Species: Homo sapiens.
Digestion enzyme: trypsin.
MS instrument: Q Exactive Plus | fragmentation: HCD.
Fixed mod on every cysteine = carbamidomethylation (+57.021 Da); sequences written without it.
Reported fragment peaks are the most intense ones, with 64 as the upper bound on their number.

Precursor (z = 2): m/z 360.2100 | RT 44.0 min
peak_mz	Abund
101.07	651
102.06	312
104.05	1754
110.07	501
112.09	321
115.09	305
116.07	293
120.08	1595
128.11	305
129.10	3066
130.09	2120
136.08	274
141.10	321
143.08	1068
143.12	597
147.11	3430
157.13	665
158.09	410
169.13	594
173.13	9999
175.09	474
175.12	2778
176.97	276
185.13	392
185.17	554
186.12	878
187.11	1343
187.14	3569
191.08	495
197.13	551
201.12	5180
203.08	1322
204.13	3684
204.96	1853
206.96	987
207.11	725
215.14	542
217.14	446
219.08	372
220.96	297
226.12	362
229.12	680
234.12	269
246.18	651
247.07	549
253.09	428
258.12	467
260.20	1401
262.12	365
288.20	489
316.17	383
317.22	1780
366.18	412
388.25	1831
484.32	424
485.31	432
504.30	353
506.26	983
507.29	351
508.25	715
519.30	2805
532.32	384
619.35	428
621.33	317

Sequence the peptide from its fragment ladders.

The precursor m/z of 360.2100 at charge 2+ translates to a neutral mass of 718.405 Da.

y-ion ladder, read starting at the C-terminus, from H2O plus a proton (19.018):
y1 147.11: +128.09 = K
y2 204.13: +57.02 = G
y3 317.22: +113.09 = L/I
y4 388.25: +71.03 = A
y5 519.30: +131.05 = M
Gap between the last y ion and the whole peptide (MH+): 200.11 = a gap that may be L/I + S, or T + V (this step gives no order)

Together the steps give [gap 200.11]MALGK, with each open stretch written as its mass. Each L may be isoleucine.

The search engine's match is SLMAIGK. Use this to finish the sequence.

The gap of 200.11 is SL, calculated 200.116.
Calculated mass 718.405 Da; observed 718.405 Da.

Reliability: 0.99
Labelled peaks: 173.13: a2, 201.12: b2, 204.13: y2, 147.11: y1, 129.10: y1-H2O, 519.30: y5, 130.09: y1-NH3, 388.25: y4, 317.22: y3, 104.05: immonium M, 187.11: y2-NH3, 203.08: internal MA, 186.12: y2-H2O, 157.13: internal AI-CO, 175.09: internal MA-CO, 185.13: internal AI, 316.17: internal LMA